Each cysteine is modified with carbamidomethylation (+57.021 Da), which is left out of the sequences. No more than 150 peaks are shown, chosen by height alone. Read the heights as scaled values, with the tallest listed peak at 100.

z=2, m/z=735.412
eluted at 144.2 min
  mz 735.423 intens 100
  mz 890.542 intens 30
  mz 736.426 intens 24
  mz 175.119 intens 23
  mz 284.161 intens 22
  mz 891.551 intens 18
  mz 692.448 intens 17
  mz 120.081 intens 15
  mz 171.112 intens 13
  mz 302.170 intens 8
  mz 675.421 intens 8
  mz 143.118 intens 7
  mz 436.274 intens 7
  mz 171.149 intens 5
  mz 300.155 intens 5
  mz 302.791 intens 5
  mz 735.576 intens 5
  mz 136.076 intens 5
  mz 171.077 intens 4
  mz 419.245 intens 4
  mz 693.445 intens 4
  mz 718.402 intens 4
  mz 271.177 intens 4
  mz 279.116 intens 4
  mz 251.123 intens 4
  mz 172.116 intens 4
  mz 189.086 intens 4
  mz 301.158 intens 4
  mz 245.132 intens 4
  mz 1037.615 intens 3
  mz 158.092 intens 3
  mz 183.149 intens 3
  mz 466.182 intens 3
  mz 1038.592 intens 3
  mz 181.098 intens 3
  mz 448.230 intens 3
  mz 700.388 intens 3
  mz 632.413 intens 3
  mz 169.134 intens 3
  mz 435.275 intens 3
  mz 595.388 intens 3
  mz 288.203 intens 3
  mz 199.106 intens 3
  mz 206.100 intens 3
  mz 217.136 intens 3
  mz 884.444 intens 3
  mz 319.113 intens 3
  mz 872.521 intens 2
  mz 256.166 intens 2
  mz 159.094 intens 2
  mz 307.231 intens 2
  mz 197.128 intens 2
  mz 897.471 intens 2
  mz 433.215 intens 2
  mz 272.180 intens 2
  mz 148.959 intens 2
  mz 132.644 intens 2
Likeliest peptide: STIMFPTPPPIIR
Assignment confidence: firm, 99%
Lower-ranked matches: n/a
PTMs: none | Calculated mass: 1468.8112 Da | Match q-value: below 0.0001 | Organism: Proteus mirabilis | Residues whose order the peaks leave open: S1-T2, P6-T7, P9-I11
Fragment assignments: imm F = 120.081; y1-NH3 = 158.092; b2-H2O = 171.077; PT-CO internal = 171.112; PT-CO internal iso1 = 172.116; y1 = 175.119; PT-H2O internal = 181.098; b2 = 189.086; PT internal = 199.106; IM-CO internal = 217.136; IM internal = 245.132; MF-CO internal = 251.123; y2-NH3 = 271.177; MF internal = 279.116; b3-H2O = 284.161; y2 = 288.203; b3 = 302.170; b4 = 433.215; y5 = 595.388; y6-NH3 = 675.421; y6 = 692.448; y6 iso1 = 693.445; y8-H2O = 872.521; y8 = 890.542; y8 iso1 = 891.551; y9 = 1037.615

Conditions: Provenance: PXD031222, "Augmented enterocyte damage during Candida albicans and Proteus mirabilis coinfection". Organisms in this study: Candida albicans and Proteus mirabilis HI4320. Sample details: strain: HI4320; medium: KBM cell culture medium; treatment: none (unconditioned medium); time: 5 h. Proteolysis: trypsin. Which instrument? Q Exactive HF.